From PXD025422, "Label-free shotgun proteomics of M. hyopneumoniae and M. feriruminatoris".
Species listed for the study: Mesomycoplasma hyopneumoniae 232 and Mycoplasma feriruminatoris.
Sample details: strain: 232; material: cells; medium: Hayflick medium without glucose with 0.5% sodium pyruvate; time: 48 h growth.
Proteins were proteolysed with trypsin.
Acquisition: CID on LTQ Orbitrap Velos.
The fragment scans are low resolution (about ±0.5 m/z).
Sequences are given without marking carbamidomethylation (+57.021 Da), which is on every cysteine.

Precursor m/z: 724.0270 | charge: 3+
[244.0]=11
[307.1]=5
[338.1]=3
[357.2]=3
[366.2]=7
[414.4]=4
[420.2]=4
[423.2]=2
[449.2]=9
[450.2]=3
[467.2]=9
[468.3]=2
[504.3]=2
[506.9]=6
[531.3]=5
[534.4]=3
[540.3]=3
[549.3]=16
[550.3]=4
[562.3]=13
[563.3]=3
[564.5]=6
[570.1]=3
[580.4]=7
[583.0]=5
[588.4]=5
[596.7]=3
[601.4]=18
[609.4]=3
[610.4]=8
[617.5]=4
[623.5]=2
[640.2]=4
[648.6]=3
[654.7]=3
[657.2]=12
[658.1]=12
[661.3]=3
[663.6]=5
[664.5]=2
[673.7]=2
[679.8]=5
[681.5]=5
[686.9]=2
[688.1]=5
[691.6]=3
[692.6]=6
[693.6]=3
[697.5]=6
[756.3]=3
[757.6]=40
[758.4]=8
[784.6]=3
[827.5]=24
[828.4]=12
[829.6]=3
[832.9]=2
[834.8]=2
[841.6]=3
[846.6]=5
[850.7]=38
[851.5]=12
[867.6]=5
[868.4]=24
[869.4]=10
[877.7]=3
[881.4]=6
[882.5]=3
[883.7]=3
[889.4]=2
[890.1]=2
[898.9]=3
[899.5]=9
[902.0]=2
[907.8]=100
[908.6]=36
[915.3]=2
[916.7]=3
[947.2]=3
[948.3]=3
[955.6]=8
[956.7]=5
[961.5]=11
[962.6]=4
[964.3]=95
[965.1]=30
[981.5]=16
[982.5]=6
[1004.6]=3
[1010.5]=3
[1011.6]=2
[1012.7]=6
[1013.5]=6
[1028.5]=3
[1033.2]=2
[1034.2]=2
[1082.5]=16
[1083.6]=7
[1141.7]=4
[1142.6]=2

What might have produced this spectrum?
DQINWVTWDGKPSGYYLK 0.99

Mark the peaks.
907.8 is y15^2, 964.3 is y16^2, 757.6 is y13^2, 850.7 is y14^2, 827.5 is y7, 657.2 is b5 or y11^2, 828.4 is y7+i, 244.0 is b2, 756.3 is b6, 357.2 is b3, 423.2 is y3

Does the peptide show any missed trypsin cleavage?
It has none.

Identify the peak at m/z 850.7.
Assignment for m/z 850.7: y14^2, i.e. the last 14 residues (WVTWDGKPSGYYLK), charge 2+.

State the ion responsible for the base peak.
m/z 907.8 is y15^2: the last 15 residues (NWVTWDGKPSGYYLK), charge 2+.

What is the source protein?
Lipoprotein (mhp502, Q600F3, Mesomycoplasma hyopneumoniae), residues 181 to 198.